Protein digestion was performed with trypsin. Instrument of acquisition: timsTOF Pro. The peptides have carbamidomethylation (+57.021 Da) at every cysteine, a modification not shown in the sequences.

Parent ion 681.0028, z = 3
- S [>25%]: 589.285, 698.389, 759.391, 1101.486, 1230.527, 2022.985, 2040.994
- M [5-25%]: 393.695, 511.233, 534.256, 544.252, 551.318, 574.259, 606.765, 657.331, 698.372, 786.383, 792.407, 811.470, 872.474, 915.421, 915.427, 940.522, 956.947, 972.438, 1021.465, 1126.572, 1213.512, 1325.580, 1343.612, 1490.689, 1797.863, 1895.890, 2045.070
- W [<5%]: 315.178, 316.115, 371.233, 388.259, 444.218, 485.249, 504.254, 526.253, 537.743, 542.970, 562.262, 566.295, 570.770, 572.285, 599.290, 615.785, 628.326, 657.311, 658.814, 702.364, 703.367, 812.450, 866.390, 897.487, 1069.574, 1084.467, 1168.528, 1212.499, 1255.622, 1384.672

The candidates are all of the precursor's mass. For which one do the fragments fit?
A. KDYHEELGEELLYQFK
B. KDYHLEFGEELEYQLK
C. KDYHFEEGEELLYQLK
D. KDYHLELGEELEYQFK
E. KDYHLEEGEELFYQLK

KDYHLEEGEELFYQLK (E).

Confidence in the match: near certain, 99%
Fragment ions: 2040.994 = prec | 1230.527 = b10 | 698.389 = y5 | 1101.486 = b9 | 551.318 = y4 | 811.470 = y6 | 1490.689 = b12 | 544.252 = b4 | 1343.612 = b11 | 940.522 = y7 | 1213.512 = b10-NH3 | 657.331 = b5 | 606.765 = b10-H2O 2+ | 1126.572 = y9 | 1895.890 = y15-NH3 | 393.695 = b6 2+ | 786.383 = b6 | 972.438 = b8 | 915.421 = b7 | 1325.580 = b11-H2O | 1797.863 = y14 | 956.947 = y15 2+ | 1384.672 = y11 | 1255.622 = y10 | 628.326 = y10 2+ | 1212.499 = b10-H2O | 388.259 = y3 | 371.233 = y3-NH3 | 1084.467 = b9-NH3 | 316.115 = internal-EEG | 1069.574 = y8